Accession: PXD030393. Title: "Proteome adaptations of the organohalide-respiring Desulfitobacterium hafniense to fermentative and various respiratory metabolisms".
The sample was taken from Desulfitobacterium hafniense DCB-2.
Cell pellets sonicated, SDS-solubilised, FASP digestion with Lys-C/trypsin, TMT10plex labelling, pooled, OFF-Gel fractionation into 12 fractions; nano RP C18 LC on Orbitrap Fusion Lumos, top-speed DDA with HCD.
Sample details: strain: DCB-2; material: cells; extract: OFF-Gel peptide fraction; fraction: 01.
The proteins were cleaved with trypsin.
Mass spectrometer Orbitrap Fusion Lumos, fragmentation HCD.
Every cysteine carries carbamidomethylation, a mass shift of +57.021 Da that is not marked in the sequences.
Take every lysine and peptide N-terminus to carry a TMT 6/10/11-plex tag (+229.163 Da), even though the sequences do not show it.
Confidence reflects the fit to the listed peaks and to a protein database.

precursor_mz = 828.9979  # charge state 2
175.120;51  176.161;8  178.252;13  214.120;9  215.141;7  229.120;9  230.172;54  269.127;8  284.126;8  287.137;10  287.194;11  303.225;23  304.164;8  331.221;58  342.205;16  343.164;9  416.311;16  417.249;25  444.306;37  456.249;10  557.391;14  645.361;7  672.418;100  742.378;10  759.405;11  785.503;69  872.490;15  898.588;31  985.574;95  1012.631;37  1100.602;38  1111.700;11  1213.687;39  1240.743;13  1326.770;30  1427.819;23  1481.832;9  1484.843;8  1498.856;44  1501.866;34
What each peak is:
ion	m/z
y1	175.120
y2	304.164
y3	417.249
y5	645.361
y6	759.405
y7	872.490
y8	985.574
y9	1100.602
y10	1213.687
y11	1326.770
b1	331.221
b2	444.306
b3	557.391
b4	672.418
b5	785.503
b6	898.588
b7	1012.631
b8	1111.700
b9	1240.743
y2-NH3	287.137
y6-NH3	742.378
a1	303.225
a2	416.311
int NV	214.120
int ID	229.120
int IID	342.205
int NVE	343.164
int DLIN	456.249
cleaved tag	230.172
Likeliest peptide: TIIDLINVEIER
Conf.: confident
Calculated monoisotopic mass: 1655.9661 Da; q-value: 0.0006; Protein's organism: Desulfitobacterium hafniense; Specificity: one end was not made by the enzyme